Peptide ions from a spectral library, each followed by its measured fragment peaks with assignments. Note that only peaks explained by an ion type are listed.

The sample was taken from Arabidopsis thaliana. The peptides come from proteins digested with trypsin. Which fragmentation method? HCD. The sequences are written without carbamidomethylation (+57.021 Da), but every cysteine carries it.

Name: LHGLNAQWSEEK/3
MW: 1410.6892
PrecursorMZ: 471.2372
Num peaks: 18
129.1021 99 y1-H2O
130.0861 43 y1-NH3
147.1127 68 y1
159.0916 99 imm W
200.1392 36 int. LN-CO
217.0820 36 int. SE
228.1341 23 int. LN
251.1504 87 b2
258.1450 79 y2-H2O
276.1556 57 y2
308.1719 72 b3
387.1877 48 y3-H2O
421.2555 22 b4
492.2306 100 y4
535.2985 70 b5
606.3361 39 b6
678.3093 70 y5
789.3421 32 y6-NH3
Conf.: 0.99

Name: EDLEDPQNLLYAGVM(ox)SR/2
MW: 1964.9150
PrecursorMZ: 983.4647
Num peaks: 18
175.1185 25 y1
245.0769 75 b2
340.1565 81 b3-H2O
345.1864 26 y3-CH4SO
358.1635 51 b3
409.1809 24 y3
501.2809 26 y5-CH4SO
565.2763 51 y5
572.3161 54 y6-CH4SO
636.3110 64 y6
735.3812 100 y7-CH4SO
799.3796 95 y7
848.4630 70 y8-CH4SO
849.4703 73 y8-CH4SO isotope
912.4626 78 y8
961.5502 27 y9-CH4SO
1139.5768 24 y10
1364.7019 45 y12
Conf.: 0.99

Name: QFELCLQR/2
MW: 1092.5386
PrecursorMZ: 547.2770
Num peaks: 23
120.0804 22 imm F
133.0425 9 imm C(cam)
175.1187 35 y1
246.1270 5 int. LC-CO
248.1391 20 a2
258.1234 18 b2-H2O
259.1075 17 b2-NH3
274.1223 7 int. LC
276.1336 6 b2
286.1510 13 y2-NH3
303.1776 21 y2
387.1669 13 b3-H2O
388.1511 17 b3-NH3
399.2354 5 y3-NH3
416.2621 32 y3
538.2726 42 prec-H2O++
559.2669 10 y4-NH3
576.2934 91 y4
660.2820 7 b5-H2O
689.3768 81 y5
800.4109 21 y6-H2O
818.4195 100 y6
965.4889 23 y7
Conf.: 0.99

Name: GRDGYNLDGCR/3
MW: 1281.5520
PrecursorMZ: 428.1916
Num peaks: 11
136.0755 100 imm Y
158.0925 21 y1-NH3
175.1190 43 y1
197.1036 16 b2-NH3
386.1806 23 b4
392.1728 100 y3
507.1993 57 y4
521.2490 36 a5
549.2449 16 b5
635.2937 18 a6
663.2879 57 b6
Conf.: 0.99